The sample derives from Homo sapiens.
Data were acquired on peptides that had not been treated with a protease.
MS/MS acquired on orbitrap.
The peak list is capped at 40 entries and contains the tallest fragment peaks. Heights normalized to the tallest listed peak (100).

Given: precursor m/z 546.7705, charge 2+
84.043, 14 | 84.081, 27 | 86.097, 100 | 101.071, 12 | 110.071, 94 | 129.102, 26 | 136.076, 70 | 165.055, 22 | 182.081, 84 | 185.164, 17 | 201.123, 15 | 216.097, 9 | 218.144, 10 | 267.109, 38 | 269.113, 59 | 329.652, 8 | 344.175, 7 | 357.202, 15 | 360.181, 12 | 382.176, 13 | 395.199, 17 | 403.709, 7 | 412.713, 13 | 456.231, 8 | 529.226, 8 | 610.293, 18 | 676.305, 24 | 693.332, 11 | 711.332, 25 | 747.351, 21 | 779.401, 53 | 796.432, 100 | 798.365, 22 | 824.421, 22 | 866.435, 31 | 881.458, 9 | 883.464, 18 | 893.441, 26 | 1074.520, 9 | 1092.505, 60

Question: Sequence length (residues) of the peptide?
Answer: Its length is 9 residues.

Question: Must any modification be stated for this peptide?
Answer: No reportable modification.

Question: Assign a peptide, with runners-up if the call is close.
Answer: HEKTSQLSY
Est. probability: 99%

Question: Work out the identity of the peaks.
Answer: 182.081 y1+; 269.113 y2+; 267.109 b2+; 395.199 b3+; 711.332 b6+; 824.421 b7+; 412.713 b7++; 456.231 b8++; 693.332 b6-H2O+; 403.709 b7-H2O++; 893.441 b8-H2O+; 796.432 a7+; 201.123 int LS; 216.097 int SQ; 84.043 imm. E-H2O; 84.081 imm. K-NH3; 86.097 imm. L/I; 101.071 imm. Q; 110.071 imm. H; 136.076 imm. Y